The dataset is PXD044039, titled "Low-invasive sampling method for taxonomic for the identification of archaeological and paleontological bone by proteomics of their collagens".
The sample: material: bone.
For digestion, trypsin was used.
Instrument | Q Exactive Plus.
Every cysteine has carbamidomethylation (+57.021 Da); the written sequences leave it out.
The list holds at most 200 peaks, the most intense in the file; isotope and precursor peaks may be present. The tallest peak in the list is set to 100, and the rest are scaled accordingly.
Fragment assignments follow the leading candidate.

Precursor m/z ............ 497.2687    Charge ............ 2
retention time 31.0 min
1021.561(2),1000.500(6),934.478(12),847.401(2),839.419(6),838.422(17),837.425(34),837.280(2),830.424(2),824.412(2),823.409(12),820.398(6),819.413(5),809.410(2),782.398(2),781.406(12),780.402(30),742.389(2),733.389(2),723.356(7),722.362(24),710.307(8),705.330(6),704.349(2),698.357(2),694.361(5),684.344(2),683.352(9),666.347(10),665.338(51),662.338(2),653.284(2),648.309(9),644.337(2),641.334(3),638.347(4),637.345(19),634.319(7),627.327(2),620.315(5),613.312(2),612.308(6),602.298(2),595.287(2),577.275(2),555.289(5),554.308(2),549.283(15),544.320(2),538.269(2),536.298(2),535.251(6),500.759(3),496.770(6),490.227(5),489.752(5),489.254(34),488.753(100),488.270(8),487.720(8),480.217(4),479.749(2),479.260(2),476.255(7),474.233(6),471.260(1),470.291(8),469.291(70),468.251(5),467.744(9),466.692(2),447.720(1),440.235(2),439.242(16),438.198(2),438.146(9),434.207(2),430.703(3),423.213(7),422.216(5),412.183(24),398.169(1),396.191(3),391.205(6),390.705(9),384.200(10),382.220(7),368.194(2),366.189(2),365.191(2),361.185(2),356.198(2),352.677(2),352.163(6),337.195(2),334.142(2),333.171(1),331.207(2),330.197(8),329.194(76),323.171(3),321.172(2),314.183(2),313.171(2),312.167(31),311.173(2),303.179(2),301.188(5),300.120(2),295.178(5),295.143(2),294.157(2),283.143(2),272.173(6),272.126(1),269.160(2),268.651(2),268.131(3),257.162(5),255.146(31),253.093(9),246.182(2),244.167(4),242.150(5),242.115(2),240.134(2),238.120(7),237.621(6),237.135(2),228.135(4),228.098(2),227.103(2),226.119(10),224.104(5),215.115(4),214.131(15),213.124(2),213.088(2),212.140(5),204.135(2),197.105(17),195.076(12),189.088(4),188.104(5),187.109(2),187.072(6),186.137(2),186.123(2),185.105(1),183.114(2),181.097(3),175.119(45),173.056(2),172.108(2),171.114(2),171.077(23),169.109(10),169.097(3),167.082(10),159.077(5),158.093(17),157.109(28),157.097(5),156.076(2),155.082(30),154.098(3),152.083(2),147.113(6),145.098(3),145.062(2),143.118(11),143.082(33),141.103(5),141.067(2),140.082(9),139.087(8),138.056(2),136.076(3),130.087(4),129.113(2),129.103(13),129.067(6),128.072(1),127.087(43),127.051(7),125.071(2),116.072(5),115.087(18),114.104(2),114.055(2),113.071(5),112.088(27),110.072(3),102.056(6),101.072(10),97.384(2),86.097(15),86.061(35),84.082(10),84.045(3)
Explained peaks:
y(1)	175.119
y(2)	272.173
y(3)	329.194
y(5)	555.289
y(6)	612.308
y(7)	683.352
y(8)	780.402
y(8)^2	390.705
y(9)	837.425
b(2)	214.131
b(4)	382.220
b(5)	439.242
b(6)	536.298
b(6)^2	268.651
b(7)	665.338
b(7)^2	333.171
b(8)	722.362
b(9)	819.413
y(1)-18	157.109
y(1)-17	158.093
y(2)-17	255.146
y(3)-17	312.167
y(5)-17	538.269
y(6)-17	595.287
y(9)-17	820.398
b(2)-17	197.105
b(3)-17	294.157
b(4)-17	365.191
b(5)-17	422.216
b(7)-17	648.309
b(8)-18	704.349
b(8)-17	705.330
b(8)-18^2	352.677
a(1)	129.113
a(2)	186.137
a(7)	637.345
a(8)	694.361
parent-17^2	488.753
internal AG-28	101.072
internal GP-28	127.087
internal AG	129.067
internal PA-28	141.103
internal GP	155.082
internal EG-28	159.077
internal PA	169.097
internal EG	187.072
internal GPA	226.119
internal PE	227.103
internal GPAG	283.143
internal PAGP	323.171
imm(E-18)	84.045
imm(E)	102.056
imm(R-17)	112.088
y(3)-17 M+1	313.171
y(3) M+1	330.197
y(8)^2 M+1	391.205
parent-17^2 M+1	489.254
parent-17^2 M+2	489.752
y(6) M+1	613.312
a(7) M+1	638.347
b(7) M+1	666.347
y(8) M+1	781.406
y(9) M+1	838.422
y(9) M+2	839.419
Matches:
#1 RGPAGPEGPR, probability 70%
Neutral mass: 992.523 Da